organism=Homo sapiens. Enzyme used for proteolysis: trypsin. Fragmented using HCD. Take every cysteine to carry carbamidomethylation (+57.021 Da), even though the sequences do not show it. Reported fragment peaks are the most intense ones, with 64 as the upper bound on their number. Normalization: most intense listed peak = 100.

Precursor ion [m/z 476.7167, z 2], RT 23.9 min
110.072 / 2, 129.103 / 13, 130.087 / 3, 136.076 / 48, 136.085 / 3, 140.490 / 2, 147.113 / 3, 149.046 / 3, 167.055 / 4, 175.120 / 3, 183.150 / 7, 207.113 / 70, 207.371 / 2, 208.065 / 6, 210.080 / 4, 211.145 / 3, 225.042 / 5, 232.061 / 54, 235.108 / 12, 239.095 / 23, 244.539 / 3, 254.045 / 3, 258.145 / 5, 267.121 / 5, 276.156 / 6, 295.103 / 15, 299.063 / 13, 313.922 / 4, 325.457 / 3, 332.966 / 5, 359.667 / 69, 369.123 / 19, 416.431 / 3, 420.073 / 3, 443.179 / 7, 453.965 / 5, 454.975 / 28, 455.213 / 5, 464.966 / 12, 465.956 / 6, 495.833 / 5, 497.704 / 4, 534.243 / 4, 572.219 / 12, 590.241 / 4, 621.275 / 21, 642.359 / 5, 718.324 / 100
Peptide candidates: {"AYPSEEEK": "secure, 99%"}
Mods: none
Chemical formula: C41H61N9O17
Calculated mass: 951.4185 Da
Precursor error: +0.3 ppm
Cleavages seen: 5 of 7
Order not fixed by the main ion series: A1-Y2
Fragment assignments:
y1-H2O: 129.103
y1-NH3: 130.087
imm Y: 136.076
y1: 147.113
a2: 207.113
b2: 235.108
y2-H2O: 258.145
y2: 276.156
y6 2+: 359.667
internal PSEE: 443.179
y4: 534.243
internal PSEEE: 572.219
y5: 621.275
y6: 718.324